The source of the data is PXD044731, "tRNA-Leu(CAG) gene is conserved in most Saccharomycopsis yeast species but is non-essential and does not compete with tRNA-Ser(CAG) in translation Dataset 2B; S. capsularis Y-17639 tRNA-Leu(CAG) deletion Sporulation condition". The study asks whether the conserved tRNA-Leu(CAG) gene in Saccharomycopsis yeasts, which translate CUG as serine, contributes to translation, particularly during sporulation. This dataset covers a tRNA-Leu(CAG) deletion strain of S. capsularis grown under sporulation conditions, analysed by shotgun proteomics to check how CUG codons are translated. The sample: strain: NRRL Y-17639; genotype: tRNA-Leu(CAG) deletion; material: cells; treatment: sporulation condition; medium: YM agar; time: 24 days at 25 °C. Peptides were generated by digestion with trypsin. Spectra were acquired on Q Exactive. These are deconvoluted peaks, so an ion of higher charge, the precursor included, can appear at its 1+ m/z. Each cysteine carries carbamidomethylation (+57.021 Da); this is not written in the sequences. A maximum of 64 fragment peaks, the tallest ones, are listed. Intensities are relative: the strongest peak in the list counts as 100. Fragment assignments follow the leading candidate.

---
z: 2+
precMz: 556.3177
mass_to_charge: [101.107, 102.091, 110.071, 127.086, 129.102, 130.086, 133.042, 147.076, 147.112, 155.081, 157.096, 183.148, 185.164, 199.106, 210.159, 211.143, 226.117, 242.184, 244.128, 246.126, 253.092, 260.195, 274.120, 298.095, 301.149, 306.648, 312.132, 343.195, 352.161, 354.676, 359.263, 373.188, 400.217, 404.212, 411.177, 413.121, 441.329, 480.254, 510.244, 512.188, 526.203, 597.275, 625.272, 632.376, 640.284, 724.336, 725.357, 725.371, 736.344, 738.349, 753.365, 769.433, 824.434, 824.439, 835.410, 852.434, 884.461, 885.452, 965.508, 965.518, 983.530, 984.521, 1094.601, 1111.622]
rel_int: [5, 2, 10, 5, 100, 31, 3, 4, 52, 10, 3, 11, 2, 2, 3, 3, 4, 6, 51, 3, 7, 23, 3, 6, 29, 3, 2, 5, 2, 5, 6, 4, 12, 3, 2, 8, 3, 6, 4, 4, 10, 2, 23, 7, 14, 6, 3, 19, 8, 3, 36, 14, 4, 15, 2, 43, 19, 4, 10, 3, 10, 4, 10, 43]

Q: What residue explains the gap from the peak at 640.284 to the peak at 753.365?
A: The residue mass of leucine or isoleucine (L/I) is 113.084, which matches the gap of 113.081.

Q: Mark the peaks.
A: 147.112 is y1 +K, 260.195 is y2 +I, 359.263 is y3 +V, 632.376 is y5 +CI, 769.433 is y6 +H, 884.461 is y7 +D, 983.530 is y8 +V, 343.195 is b3 +KVD, 480.254 is b4 +H, 640.284 is b5 +C, 753.365 is b6 +I, 852.434 is b7 +V, 965.518 is b8 +I, 129.102 is y1-H2O, 130.086 is y1-NH3, 242.184 is y2-H2O, 210.159 is b2-H2O, 211.143 is b2-NH3, 312.132 is b5-NH3(2+), 736.344 is b6-NH3, 835.410 is b7-NH3, 101.107 is a1, 725.371 is a6, 824.439 is a7, 1111.622 is p, 352.161 is VDH internal, 373.188 is CIV internal, 411.177 is HCI internal, 413.121 is DHC internal, 510.244 is HCIV internal, 512.188 is VDHC internal, 526.203 is DHCI internal, 110.071 is immonium H, 133.042 is immonium C(cam)

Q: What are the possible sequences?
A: KVDHCIVIK (secure)

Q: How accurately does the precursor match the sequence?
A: The calculated m/z equals 556.3183; accordingly, the error equals -1.0 ppm.

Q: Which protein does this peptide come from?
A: Inositol-3-phosphate synthase (DASC09_017310, A0AAV5QIA6, Saccharomycopsis crataegensis), residues 392 to 400.